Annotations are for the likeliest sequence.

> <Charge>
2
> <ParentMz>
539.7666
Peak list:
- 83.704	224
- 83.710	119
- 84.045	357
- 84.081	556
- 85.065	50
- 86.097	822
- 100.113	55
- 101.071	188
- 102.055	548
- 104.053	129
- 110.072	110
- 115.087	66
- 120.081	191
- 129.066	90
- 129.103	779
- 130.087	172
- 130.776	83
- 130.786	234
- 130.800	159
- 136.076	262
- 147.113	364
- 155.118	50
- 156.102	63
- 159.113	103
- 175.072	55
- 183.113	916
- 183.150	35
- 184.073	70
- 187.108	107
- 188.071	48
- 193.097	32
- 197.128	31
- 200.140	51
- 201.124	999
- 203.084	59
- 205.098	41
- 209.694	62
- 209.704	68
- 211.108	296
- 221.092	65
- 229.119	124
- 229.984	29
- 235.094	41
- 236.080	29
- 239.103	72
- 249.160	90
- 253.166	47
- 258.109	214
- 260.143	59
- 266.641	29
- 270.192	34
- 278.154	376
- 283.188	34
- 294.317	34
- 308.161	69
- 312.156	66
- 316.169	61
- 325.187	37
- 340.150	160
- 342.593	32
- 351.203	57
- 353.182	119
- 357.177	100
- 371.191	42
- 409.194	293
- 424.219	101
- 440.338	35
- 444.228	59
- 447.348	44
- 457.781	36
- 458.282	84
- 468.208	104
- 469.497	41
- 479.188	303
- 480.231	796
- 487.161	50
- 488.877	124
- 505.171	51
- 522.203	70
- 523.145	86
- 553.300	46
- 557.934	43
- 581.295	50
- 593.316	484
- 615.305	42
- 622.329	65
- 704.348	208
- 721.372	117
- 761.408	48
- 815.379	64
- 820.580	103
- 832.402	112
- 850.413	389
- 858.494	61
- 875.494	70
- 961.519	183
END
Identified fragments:
  201.124 a2+
  86.097 imm L/I
  480.231 y4+
  129.103 y1-H2O+
  84.081 imm K-NH3
  102.055 a1+
  593.316 y5+
  850.413 y7+
  278.154 y2+
  147.113 y1+
  84.045 imm E-H2O
  211.108 b2-H2O+
  409.194 y3+
  258.109 EQ internal
  704.348 y6-NH3+
  101.071 imm Q
  130.087 y1-NH3+
  340.150 b3-H2O+
  104.053 imm M
  229.119 b2+
  353.182 EQI-H2O internal
  721.372 y6+
  832.402 y7-H2O+
  468.208 b4-H2O+
  357.177 VEQ internal
  316.169 IAM internal
  444.228 QIAM internal
  203.084 AM internal
  260.143 y2-H2O+
  581.295 b5-H2O+
  371.191 EQI internal
Peptide call: EVEQIAMMK
Confidence: 99%
Mods: none
Calculated monoisotopic mass: 1077.5199 Da
Error: -1.1 ppm
Source protein: Structural maintenance of chromosomes protein 4 (SMC4, Q9NTJ3)
Protein positions: 231-239
Residues whose order the peaks leave open: E1-V2

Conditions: Sample from Homo sapiens. Conditions of this sample: material: leukemic blasts; clinical group: acute myeloid leukemia; extract: MHC class I peptides. Keep in mind that nobody digested this sample with a protease before measuring it. Measurements were performed with Q Exactive HF as the instrument.